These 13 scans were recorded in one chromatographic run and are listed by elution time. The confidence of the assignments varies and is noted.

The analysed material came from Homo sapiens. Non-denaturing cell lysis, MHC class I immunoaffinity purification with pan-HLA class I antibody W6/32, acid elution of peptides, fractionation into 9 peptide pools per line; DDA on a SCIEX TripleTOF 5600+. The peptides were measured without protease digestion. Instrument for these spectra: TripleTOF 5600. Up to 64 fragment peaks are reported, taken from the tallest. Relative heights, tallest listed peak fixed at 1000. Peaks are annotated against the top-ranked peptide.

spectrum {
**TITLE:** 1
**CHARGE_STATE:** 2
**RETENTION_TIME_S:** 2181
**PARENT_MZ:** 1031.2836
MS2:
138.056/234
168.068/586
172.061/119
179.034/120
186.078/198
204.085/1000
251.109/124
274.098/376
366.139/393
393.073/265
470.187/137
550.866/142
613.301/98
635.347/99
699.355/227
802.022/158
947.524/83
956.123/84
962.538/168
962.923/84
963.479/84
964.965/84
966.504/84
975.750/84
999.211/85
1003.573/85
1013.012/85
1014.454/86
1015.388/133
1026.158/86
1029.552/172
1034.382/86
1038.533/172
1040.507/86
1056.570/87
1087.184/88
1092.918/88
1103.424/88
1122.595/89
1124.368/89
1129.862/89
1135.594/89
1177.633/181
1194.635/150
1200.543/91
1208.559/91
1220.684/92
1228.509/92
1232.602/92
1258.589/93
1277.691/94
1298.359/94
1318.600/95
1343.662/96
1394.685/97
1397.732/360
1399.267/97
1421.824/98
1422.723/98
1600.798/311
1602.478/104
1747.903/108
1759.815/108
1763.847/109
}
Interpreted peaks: none made
Matches: unidentified
Precursor neutral mass: 2060.553 Da

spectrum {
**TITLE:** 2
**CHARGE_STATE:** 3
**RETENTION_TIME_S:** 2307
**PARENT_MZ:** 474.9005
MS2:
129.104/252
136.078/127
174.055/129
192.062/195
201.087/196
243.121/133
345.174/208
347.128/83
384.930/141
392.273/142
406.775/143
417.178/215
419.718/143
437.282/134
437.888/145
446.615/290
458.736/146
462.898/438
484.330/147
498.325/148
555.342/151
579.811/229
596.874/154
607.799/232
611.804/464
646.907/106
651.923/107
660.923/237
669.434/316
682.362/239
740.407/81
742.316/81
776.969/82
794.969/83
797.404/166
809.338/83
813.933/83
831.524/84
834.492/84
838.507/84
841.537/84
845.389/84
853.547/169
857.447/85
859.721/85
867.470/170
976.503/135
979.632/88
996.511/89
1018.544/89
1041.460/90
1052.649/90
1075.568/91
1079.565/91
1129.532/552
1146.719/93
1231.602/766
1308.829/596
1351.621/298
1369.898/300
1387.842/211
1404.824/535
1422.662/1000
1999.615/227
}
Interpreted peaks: none made
Matches: no confident match
Precursor neutral mass: 1421.680 Da

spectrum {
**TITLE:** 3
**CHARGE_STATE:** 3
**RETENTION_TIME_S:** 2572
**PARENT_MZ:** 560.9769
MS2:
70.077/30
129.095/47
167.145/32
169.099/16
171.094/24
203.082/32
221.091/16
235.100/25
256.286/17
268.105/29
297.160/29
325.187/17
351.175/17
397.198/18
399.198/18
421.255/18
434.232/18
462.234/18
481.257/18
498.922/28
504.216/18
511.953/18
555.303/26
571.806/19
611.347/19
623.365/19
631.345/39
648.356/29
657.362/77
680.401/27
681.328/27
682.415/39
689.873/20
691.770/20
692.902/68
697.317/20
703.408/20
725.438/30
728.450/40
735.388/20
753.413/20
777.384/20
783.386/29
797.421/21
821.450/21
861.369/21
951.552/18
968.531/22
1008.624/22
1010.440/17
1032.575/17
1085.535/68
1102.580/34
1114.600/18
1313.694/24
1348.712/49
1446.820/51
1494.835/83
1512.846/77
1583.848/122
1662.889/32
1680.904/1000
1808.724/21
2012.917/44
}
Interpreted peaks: none made
Matches: none found
Precursor neutral mass: 1679.909 Da

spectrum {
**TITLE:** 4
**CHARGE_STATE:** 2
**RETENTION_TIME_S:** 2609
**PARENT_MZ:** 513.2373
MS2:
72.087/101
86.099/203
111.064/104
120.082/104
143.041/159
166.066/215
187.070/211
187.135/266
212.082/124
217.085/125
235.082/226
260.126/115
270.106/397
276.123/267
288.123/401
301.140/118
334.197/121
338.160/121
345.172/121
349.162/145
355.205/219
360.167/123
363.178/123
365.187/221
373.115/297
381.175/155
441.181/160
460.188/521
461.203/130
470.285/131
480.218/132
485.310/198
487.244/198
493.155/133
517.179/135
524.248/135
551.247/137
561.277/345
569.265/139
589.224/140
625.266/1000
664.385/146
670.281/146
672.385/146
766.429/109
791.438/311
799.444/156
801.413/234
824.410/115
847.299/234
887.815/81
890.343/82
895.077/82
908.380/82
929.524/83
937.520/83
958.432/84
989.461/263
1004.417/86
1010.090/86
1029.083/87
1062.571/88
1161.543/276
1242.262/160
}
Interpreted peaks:
- 441.181: y3
- 625.266: y5
- 187.070: b2
- 288.123: b3
- 270.106: b3-H2O
- 260.126: a3
- 460.188: internal-PSM[Oxidation]Q
- 86.099: L/I immonium
- 120.082: F immonium
Matches:
- GETLPSM[Oxidation]QF (confidence 35%)
Precursor neutral mass: 1024.460 Da

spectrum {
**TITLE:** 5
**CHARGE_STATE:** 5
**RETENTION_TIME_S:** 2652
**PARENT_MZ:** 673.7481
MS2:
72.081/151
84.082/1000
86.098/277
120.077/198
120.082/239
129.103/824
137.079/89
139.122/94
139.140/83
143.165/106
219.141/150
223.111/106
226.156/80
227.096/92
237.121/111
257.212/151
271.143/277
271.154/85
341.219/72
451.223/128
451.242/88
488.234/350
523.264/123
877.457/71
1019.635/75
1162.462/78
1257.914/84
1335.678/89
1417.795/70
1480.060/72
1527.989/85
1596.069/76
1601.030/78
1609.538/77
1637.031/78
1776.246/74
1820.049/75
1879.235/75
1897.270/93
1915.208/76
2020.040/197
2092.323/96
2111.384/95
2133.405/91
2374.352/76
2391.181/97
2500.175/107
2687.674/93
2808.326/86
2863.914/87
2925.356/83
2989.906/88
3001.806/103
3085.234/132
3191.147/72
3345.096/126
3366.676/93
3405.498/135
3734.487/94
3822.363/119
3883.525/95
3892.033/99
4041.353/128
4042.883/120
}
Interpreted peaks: none made
Matches: no reliable match
Precursor neutral mass: 3363.704 Da

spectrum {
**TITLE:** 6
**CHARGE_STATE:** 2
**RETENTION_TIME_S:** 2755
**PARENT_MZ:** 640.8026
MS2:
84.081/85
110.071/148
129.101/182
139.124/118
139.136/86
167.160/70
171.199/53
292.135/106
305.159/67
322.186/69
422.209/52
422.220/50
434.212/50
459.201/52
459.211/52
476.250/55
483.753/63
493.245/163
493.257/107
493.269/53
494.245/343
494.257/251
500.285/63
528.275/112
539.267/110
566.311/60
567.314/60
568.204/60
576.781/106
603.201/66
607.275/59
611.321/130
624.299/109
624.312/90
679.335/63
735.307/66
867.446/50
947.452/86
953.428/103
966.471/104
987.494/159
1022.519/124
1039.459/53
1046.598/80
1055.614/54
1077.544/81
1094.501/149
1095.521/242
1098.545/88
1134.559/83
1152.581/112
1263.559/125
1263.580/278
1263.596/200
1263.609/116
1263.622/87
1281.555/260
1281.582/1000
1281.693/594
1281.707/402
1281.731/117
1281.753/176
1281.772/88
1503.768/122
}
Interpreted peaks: none made
Matches: unassigned
Precursor neutral mass: 1279.591 Da

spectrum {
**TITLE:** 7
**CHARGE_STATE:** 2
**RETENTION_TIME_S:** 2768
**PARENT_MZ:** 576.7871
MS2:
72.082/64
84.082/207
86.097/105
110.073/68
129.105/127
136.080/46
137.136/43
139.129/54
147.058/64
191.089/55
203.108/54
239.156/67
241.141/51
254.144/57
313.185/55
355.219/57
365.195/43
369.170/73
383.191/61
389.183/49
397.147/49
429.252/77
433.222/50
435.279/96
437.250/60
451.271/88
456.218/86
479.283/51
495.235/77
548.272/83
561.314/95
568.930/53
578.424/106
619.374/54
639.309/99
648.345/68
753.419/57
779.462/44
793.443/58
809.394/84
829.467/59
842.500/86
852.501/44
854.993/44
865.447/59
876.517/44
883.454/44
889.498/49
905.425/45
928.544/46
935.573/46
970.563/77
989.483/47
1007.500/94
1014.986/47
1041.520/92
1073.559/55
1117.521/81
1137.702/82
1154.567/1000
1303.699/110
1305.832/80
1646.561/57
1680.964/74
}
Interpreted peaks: none made
Matches: unassigned
Precursor neutral mass: 1151.560 Da

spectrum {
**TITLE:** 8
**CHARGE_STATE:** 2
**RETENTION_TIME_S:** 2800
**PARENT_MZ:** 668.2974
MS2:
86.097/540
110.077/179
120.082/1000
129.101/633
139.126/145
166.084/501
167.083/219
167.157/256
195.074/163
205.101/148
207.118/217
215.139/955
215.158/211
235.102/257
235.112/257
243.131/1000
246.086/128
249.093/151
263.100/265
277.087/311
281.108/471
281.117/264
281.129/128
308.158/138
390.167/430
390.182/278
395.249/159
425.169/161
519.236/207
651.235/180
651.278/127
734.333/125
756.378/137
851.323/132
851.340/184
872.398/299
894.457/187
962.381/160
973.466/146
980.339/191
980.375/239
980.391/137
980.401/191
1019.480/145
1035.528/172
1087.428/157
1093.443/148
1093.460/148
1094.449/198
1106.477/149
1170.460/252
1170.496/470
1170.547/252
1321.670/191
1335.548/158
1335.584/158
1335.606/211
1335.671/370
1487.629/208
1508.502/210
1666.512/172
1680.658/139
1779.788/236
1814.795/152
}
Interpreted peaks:
- 166.084: y1
- 281.117: y2
- 277.087: b2
- 390.167: b3
- 734.333: b6
- 1170.496: b10
- 263.100: y2-H2O
- 1170.547: y10-H2O
- 519.236: b9-H2O(2+)
- 249.093: a2
- 86.097: L/I immonium
- 120.082: F immonium
Matches:
- M[Oxidation]EIKESSSFDF (confidence 75%)
Precursor neutral mass: 1334.580 Da

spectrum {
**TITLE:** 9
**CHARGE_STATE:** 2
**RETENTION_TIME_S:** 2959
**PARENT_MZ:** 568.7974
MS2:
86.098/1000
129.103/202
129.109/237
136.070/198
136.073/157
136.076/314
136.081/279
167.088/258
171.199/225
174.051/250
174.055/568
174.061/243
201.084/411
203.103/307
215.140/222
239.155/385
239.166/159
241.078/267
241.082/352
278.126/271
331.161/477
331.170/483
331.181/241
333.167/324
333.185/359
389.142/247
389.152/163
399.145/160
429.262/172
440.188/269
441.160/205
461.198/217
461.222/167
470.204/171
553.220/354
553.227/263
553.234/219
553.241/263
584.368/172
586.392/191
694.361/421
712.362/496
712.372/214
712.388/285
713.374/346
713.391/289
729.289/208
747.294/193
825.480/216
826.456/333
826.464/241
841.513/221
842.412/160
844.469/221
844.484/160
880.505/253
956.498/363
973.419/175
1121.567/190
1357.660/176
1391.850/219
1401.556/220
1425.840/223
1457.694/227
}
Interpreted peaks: none made
Matches: unassigned
Precursor neutral mass: 1135.580 Da

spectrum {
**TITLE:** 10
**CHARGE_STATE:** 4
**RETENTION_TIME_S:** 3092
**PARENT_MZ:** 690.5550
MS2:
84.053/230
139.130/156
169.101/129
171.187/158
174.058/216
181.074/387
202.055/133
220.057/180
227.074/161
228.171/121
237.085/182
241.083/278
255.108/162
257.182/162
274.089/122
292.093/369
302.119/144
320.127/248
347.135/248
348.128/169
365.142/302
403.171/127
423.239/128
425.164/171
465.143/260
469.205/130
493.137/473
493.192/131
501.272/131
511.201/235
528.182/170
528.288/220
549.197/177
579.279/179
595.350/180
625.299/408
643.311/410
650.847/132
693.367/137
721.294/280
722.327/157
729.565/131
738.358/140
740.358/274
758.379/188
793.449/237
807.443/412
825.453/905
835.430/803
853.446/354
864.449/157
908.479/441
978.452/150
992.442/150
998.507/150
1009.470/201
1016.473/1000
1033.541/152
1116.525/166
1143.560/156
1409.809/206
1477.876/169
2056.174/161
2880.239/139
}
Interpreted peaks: none made
Matches: not identified
Precursor neutral mass: 2758.191 Da

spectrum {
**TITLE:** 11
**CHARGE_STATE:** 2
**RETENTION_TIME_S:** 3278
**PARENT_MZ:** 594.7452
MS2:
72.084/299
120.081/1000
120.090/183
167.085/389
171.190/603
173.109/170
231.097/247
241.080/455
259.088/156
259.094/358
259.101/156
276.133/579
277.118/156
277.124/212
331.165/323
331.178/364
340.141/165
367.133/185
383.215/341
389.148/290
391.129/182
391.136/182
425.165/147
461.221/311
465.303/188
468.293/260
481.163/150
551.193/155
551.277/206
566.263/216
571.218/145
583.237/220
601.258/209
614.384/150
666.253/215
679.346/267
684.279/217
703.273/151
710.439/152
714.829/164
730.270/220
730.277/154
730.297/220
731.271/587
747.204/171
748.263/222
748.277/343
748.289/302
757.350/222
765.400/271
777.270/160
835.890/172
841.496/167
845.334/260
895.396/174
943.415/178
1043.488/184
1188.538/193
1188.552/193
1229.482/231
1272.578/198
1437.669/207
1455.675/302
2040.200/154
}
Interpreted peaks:
- 259.094: b2
- 601.258: b5
- 748.277: b6
- 276.133: y2-H2O
- 277.118: y2-NH3
- 571.218: y4-NH3
- 241.080: b2-H2O
- 583.237: b5-H2O
- 684.279: b6-CH4SO
- 730.270: b6-H2O
- 231.097: a2
- 391.129: internal-DQM[Oxidation]
- 120.081: F immonium
Matches:
- EEVDQM[Oxidation]FQF (confidence 60%)
Precursor neutral mass: 1187.476 Da

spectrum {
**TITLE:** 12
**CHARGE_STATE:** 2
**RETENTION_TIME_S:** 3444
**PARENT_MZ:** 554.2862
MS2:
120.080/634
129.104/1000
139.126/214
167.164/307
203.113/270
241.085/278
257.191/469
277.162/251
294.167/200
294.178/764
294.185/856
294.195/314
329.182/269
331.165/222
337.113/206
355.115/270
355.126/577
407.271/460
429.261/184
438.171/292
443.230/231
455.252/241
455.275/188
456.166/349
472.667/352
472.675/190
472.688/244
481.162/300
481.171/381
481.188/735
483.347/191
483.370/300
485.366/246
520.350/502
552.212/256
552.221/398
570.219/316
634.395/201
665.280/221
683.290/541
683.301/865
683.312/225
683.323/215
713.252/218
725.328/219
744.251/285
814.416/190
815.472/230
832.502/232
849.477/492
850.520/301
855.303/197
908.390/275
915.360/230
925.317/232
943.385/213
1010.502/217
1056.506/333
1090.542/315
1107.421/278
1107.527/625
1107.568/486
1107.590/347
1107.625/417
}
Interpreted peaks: none made
Matches: no reliable match
Precursor neutral mass: 1106.558 Da

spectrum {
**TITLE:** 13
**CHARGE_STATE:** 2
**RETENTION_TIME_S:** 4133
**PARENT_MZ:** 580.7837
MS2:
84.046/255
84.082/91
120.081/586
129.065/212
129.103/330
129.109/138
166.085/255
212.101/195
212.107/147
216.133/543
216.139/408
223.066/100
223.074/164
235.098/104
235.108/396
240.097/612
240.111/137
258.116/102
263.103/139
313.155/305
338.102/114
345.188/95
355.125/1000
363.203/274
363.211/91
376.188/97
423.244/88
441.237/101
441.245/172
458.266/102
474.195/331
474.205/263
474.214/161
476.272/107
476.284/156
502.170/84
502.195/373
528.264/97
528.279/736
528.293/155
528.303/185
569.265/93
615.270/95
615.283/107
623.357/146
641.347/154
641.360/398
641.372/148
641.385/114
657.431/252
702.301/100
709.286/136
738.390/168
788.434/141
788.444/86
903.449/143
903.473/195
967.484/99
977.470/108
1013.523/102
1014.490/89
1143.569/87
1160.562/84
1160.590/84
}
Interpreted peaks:
- 166.085: y1
- 313.155: y2
- 441.245: y3
- 528.279: y4
- 641.360: y5
- 788.434: y6
- 903.473: y7
- 623.357: y5-H2O
- 1013.523: y8-H2O
- 1014.490: y8-NH3
- 240.097: b2-H2O
- 355.125: b3-H2O
- 502.195: b4-H2O
- 615.283: b5-H2O
- 702.301: b6-H2O
- 977.470: b8-H2O
- 1160.562: p
- 216.133: internal-SK
- 235.108: internal-DF-CO
- 263.103: internal-DF
- 345.188: internal-SKF-H2O
- 363.203: internal-SKF
- 376.188: internal-DFI
- 476.284: internal-FISK
- 120.081: F immonium
Matches:
- EQDFISKFF (confidence 99%)
Modified residues: none
Elemental formula: C56H77N11O16
Error: -1.8 ppm
Bonds covered: 7 of 8
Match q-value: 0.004
From protein: Exocyst complex component 1 (EXOC1, Q9NV70)
Precursor neutral mass: 1159.553 Da